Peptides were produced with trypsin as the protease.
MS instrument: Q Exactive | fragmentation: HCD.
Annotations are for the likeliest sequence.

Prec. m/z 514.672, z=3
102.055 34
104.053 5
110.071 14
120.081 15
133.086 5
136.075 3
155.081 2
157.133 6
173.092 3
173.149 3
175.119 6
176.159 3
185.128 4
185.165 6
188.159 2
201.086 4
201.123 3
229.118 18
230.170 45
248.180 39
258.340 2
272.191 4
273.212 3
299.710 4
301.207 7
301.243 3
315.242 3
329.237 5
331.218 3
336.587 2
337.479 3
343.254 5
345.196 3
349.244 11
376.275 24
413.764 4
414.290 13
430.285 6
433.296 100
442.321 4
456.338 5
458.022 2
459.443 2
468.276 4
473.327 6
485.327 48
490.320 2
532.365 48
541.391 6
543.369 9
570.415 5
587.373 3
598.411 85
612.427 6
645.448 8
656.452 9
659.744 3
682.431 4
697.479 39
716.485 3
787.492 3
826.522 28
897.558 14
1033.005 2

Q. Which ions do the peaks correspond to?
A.
433.296 → y2
598.411 → b4
485.327 → b3
532.365 → y3
230.170 → intact tag
697.479 → b5
102.055 → immonium E
826.522 → b6
376.275 → y1
229.118 → int. VE
897.558 → b7
414.290 → b2
645.448 → y4
301.207 → b1
157.133 → int. LA-CO
570.415 → a4
185.128 → int. LA
201.086 → int. EA
716.485 → y5
173.092 → int. EA-CO
273.212 → a1
201.123 → int. VE-CO

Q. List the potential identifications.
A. (+229.16)-ALAIVEALVGK(+229.16)
Estimated confidence: almost certain

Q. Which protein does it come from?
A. Parkinson disease protein 7 homolog (Park7, Q99LX0), residues 165 to 175.

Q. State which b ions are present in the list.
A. b1, b2, b3, b4, b5, b6 and b7.